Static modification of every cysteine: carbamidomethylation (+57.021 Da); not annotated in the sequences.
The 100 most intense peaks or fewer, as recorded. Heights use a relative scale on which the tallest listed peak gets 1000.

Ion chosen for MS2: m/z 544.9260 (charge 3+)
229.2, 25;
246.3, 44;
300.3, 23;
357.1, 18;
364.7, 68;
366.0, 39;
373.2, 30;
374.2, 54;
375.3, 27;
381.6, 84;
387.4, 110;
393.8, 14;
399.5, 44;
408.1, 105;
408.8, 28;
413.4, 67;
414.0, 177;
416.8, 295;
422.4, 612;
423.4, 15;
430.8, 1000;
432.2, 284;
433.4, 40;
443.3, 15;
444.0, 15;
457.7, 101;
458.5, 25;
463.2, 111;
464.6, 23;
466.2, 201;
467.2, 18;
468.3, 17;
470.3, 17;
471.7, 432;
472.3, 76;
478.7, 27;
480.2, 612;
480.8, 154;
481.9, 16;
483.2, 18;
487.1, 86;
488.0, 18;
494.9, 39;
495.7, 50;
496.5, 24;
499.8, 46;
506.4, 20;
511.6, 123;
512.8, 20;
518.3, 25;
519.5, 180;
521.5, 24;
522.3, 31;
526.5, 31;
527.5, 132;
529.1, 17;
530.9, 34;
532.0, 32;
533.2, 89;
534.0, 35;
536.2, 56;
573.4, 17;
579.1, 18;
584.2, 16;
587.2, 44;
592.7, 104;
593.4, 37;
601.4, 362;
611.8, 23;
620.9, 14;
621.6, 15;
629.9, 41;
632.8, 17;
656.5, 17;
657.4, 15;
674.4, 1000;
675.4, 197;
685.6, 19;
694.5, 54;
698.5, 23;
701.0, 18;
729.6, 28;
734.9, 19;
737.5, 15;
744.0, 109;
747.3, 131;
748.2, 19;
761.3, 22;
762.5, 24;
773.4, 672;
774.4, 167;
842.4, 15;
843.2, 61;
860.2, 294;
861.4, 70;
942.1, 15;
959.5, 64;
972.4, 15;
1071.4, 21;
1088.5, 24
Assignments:
y2-NH3	229.2
y2	246.3
b7-H3PO4^2	381.6
y7^2	387.4
b7^2	430.8
y4	432.2
y4 isotope	433.4
b8-H2O^2 or b8-NH3^2	471.7
b8^2	480.2
b9-H3PO4^2	495.7
b10-NH3^2 or b10-H2O^2	592.7
b10^2	601.4
b11^2	629.9
y6	674.4
y6 isotope	675.4
b12^2	694.5
b13^2	744.0
b6	747.3
b6 isotope	748.2
b7-H3PO4	762.5
y7	773.4
y7 isotope	774.4
b7	860.2
b8	959.5
b9	1088.5
Shortlist:
#1 VHS(+79.97)DNNLVELGEVK - 0.99
Modifications: phosphorylation on S3
Formula: C66H110N19O27P
Calculated mass: 1631.7556 Da
Mass error: +0.3 ppm
Share of listed intensity explained: 59%
Bonds covered: 8 of 13
Precursor neutral mass: 1631.756 Da
Order taken from the database: V1-N6

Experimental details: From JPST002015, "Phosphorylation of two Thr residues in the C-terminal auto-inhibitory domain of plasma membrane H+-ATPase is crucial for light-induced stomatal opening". Material from Arabidopsis thaliana was analysed. Sample conditions: material: guard cell protoplasts; extract: phosphopeptides (HAMMOC enrichment). Enzymatic digestion was performed using trypsin. Instrument = LTQ Orbitrap. Fragments were measured at unit resolution, so match them within 0.5 m/z.